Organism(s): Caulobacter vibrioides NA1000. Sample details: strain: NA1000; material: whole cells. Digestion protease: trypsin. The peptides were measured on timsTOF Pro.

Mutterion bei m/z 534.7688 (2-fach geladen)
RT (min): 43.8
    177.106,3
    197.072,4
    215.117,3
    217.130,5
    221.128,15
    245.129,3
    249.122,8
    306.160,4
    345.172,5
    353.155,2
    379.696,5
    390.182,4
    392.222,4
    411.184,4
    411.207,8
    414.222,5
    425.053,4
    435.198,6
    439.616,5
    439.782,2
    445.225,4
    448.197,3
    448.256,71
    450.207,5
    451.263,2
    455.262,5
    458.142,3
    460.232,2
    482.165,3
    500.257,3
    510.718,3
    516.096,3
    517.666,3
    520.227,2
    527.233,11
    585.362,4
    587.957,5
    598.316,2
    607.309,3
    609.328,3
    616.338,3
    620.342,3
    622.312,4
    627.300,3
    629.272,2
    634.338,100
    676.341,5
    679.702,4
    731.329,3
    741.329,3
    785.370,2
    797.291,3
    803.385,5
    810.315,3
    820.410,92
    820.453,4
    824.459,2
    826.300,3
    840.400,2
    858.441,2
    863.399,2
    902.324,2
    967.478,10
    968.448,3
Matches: {"TFWWGPFK": "99%"}
Chemical formula: C57H69N11O10
Mass error: +0.1 ppm
Cleavages seen: 4 of 7
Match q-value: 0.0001
Protein match: Holdfast glycosyl transferase family 2 protein HfsL (hfsL, A0A0H3C8V6)
Residues: 291-298
Order not fixed by the main ion series: G5-K8
Fragment assignments:
| m/z | ion |
|---|---|
| 634.338 | y5 |
| 820.410 | y6 |
| 448.256 | y4 |
| 221.128 | a2 |
| 967.478 | y7 |
| 249.122 | b2 |
| 435.198 | b3 |
| 803.385 | y6-NH3 |
| 217.130 | int. PF-CO |
| 245.129 | int. PF |